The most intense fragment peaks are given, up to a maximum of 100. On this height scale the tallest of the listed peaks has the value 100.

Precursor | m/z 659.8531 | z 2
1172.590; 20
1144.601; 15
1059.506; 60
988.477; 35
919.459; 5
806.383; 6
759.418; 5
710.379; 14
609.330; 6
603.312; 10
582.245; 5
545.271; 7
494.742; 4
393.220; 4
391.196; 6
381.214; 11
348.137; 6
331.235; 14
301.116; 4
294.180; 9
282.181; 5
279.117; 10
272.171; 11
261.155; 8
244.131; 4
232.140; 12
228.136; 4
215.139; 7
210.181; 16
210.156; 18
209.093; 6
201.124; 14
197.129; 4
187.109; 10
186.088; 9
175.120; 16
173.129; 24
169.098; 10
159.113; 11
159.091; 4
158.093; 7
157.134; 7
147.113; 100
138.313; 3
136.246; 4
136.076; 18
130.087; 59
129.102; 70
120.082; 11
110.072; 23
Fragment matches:
147.113 y1 +K
331.235 y3 +AI
609.330 y5 +YD
603.312 y10++
710.379 b6
988.477 b8 +YD
494.742 b8++
1059.506 b9 +A
1172.590 b10 +I
129.102 y1-H2O
130.087 y1-NH3
1144.601 a10
136.076 imm Y
Possible peptides:
1) IPDRIDYDAIK, very likely
Modifications: none
Mass error: -0.9 ppm
Explained intensity: 56%
Bonds covered: 5 of 10
Organism: Bacillus subtilis
Observed mass: 1317.692 Da

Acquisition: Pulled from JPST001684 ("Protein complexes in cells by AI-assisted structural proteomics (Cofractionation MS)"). The sample was taken from Bacillus subtilis subsp. subtilis str. 168. Conditions of this sample: strain: 168. Digestion was done with trypsin. Spectra were acquired on Q Exactive.